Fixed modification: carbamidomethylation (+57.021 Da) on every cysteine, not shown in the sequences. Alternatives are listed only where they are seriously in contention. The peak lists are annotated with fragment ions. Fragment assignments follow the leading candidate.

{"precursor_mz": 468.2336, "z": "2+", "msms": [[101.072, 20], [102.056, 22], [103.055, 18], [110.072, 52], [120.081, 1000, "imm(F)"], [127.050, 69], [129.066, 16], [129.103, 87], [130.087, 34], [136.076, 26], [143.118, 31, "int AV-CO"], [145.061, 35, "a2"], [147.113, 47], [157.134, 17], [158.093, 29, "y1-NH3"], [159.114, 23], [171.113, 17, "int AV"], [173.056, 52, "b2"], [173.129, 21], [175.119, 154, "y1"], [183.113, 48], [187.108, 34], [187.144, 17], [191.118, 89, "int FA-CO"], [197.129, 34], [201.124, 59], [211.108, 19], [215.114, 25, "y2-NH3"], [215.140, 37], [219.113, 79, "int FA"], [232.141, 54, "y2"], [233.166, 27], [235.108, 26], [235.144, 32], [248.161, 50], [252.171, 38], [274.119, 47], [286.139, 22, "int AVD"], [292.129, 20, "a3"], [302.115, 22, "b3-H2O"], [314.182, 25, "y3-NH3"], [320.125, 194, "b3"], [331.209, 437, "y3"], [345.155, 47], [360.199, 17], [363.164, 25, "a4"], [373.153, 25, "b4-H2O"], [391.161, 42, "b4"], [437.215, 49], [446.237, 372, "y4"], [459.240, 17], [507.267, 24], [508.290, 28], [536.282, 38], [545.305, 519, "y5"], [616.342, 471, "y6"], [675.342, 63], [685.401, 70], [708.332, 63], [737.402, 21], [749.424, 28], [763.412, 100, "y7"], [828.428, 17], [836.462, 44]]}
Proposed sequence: GDFAVDVGR
P(correct): 99%
Mods: none
Theoretical neutral mass: 934.4508 Da
Explained intensity: 73%
Backbone bonds with an ion: 7 of 8
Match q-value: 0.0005
Protein: Nucleoside diphosphate kinase (Tb11.01.7800, Q381H3)
Position in protein: 105-113
Protein's organism: Trypanosoma brucei

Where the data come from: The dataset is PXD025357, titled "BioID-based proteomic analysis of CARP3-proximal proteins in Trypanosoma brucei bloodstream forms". Source species: Trypanosoma brucei. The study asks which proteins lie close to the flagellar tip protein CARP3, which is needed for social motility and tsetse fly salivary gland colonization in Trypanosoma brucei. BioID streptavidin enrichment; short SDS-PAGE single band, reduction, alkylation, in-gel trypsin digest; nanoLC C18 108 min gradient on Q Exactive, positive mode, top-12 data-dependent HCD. Experimental condition: material: cells; time: bloodstream form. The protease here was trypsin. MS used: Q Exactive. Processing: isotope clusters collapsed and converted to charge 1; other peaks left as measured.